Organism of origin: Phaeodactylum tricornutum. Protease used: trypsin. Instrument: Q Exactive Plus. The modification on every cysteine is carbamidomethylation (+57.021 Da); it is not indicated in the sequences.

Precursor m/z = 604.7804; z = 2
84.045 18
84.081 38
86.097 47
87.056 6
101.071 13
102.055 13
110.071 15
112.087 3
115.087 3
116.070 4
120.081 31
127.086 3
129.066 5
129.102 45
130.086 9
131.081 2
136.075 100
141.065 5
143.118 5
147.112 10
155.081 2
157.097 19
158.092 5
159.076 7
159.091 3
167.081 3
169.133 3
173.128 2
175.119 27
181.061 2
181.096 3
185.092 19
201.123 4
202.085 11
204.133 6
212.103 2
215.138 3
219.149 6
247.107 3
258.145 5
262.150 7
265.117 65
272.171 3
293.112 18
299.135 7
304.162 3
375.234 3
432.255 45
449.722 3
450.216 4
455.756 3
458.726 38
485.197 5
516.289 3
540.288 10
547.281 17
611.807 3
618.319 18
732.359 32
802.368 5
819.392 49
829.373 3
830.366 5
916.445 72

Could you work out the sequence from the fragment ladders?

Neutral mass 1207.546 Da (precursor m/z 604.7804, 2+).

Beginning at water plus a proton (19.018), read the y ions from the C-terminus:
y1 175.119: +156.101 = R
y2 262.150: +87.031 = S
y3 375.234: +113.084 = L/I
y4 432.255: +57.021 = G
y5 547.281: +115.026 = D
y6 618.319: +71.038 = A
y7 732.359: +114.040 = N
y8 819.392: +87.033 = S
y9 916.445: +97.053 = P
Step from the last y ion to MH+: 292.11 = possibly E + Y

Combined: <292.11>PSNADGLSR. These steps give only the mass of each gap. I and L are not distinguished.

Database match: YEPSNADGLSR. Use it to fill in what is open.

- YE: calculated 292.106, observed 292.11
Peptide mass: 1207.547 Da (calculated).

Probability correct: 0.99
Ions assigned: 175.119 y1 | 262.150 y2 | 375.234 y3 | 432.255 y4 | 547.281 y5 | 618.319 y6 | 732.359 y7 | 819.392 y8 | 916.445 y9 | 458.726 y9(2+) | 293.112 b2 | 158.092 y1-17 | 802.368 y8-17 | 449.722 y9-18(2+) | 450.216 y9-17(2+) | 265.117 a2 | 157.097 PS-28 internal | 167.081 PS-18 internal | 173.128 LS-28 internal | 185.092 PS internal | 201.123 LS internal | 258.145 GLS internal | 299.135 PSN internal | 485.197 PSNAD internal | 84.045 immonium E-18 | 86.097 immonium L/I | 87.056 immonium N | 102.055 immonium E | 112.087 immonium R-17 | 136.075 immonium Y